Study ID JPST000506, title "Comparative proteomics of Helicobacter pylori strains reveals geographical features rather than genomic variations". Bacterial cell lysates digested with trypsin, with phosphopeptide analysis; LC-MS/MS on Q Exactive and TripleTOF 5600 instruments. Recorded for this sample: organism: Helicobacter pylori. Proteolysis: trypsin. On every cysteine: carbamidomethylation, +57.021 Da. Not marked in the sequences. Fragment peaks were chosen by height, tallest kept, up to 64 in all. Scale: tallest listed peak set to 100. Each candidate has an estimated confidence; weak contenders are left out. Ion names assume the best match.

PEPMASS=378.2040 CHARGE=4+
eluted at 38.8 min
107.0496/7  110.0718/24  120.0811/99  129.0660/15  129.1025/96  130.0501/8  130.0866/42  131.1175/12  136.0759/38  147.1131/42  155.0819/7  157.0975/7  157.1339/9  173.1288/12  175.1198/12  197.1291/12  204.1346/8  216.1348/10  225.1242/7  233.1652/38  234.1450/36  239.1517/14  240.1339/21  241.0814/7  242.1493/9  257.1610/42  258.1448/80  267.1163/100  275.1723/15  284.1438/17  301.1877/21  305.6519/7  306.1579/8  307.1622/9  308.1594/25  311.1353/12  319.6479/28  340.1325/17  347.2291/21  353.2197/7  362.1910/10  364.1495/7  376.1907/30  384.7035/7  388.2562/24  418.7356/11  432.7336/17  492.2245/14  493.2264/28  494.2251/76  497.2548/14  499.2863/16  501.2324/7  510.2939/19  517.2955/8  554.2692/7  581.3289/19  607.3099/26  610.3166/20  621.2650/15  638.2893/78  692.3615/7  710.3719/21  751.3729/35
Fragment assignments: 147.1131: y_1 +K | 275.1723: y_2 +Q | 388.2562: y_3 +L | 517.2955: y_4 +E | 258.1448: b_2 +KE | 501.2324: b_4 +NE | 638.2893: b_5 +H | 319.6479: b_5(2+) | 751.3729: b_6 +I | 376.1907: b_6(2+) | 432.7336: b_7(2+) +I | 497.2548: b_8(2+) +E | 129.1025: y_1-H2O | 130.0866: y_1-NH3 | 257.1610: y_2-H2O | 499.2863: y_4-H2O | 240.1339: b_2-H2O | 621.2650: b_5-NH3 | 311.1353: b_5-NH3(2+) | 110.0718: imm. H
Match: KENEHIIEELQK 99%
Modifications: none | Molecular formula: C65H108N18O23 | Monoisotopic mass: 1508.7835 Da | Precursor mass error: +2.3 ppm | Cleavages seen: 9 of 11 | Stretches of unproven order: K1-E2, N3-E4